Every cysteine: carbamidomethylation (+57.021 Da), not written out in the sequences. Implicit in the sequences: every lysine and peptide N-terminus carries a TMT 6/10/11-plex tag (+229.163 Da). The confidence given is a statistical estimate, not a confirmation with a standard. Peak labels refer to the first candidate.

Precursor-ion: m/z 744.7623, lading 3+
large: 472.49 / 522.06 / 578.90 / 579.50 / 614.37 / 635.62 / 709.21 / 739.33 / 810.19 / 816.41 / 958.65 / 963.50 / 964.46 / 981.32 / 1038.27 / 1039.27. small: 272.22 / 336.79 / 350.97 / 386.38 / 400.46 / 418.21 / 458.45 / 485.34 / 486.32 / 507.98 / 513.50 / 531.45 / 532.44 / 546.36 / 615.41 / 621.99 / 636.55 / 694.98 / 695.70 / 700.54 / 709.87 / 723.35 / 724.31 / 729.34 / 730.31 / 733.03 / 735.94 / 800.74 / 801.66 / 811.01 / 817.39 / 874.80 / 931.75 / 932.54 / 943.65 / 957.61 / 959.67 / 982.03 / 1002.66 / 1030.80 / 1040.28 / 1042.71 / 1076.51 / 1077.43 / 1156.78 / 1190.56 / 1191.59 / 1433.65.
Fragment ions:
272.22,y2
350.97,b2++
400.46,b3++
472.49,b5++
485.34,y4
486.32,y4 iso1
522.06,b6++
578.90,b7++
614.37,y5
615.41,y5 iso1
635.62,b8++
700.54,b2
709.21,b9++
729.34,y6
810.19,b11++
816.41,y7
817.39,y7 iso1
874.80,b12++
931.75,b13++
943.65,b5
963.50,y8
964.46,y8 iso1
981.32,b14++
1042.71,b6
1076.51,y9
1077.43,y9 iso1
1156.78,b7
1190.56,y10
1191.59,y10 iso1
1433.65,y13
Ranked matches:
* KLVGSVNLFSDENVPR (99%)
Elemental formula: C94[13C]8H168N24[15N]2O29
Monoisotopic mass: 2231.2680 Da
Error: -1.3 ppm
Bond coverage: 12 of 15
From protein: Myb-binding protein 1A (MYBBP1A, Q9BQG0)
Protein positions: 231-246
Measured neutral mass: 2231.265 Da

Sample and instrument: Species sampled: Homo sapiens. The protein sample was treated with trypsin for digestion. Mass spectrometer: Orbitrap Fusion Lumos. Fragmentation method: CID. Fragment m/z values are accurate only to about 0.5.